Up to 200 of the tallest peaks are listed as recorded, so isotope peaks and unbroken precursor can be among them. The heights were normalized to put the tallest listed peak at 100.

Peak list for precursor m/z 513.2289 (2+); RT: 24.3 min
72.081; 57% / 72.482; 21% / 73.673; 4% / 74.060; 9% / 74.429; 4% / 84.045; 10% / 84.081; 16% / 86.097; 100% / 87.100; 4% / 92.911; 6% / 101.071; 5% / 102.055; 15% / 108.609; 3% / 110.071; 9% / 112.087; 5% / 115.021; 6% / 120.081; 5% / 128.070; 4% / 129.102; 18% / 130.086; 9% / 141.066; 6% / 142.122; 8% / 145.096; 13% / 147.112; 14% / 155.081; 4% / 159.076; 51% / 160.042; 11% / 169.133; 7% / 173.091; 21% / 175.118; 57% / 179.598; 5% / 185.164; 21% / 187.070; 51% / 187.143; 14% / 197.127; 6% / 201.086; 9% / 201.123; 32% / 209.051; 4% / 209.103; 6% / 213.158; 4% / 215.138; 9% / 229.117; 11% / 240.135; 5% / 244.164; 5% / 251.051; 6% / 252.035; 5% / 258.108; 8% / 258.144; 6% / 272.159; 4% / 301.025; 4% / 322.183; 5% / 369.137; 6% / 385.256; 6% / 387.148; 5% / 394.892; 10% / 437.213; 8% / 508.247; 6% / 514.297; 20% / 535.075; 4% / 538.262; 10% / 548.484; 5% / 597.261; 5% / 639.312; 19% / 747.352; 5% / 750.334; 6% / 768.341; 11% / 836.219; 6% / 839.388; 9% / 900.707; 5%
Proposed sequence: DAAETTFDR
ID confidence: near certain, 99%
Alternatives: none in contention
Modified residues: none; Elemental formula: C42H64N12O18; Precursor mass error: -2.8 ppm; Intensity explained: 33%; Backbone bonds with an ion: 6 of 8; Source protein: DNA 3'-5' helicase (NITMOv2_2264, A0A0K2GCJ6); Precursor neutral mass: 1024.443 Da; Order not fixed by the main ion series: D1-A2, F7-D8
Ion assignments: 74.060: immonium T, 84.045: immonium E-H2O, 102.055: immonium E, 112.087: immonium R-NH3, 120.081: immonium F, 159.076: a2, 175.118: y1, 187.070: b2, 258.108: b3, 369.137: b4-H2O, 387.148: b4, 437.213: y3, 538.262: y4, 639.312: y5, 750.334: y6-H2O, 768.341: y6, 839.388: y7

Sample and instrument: Biological source: Nitrospira moscoviensis. The peptides result from digestion with trypsin. Measurements were performed with Q Exactive as the instrument.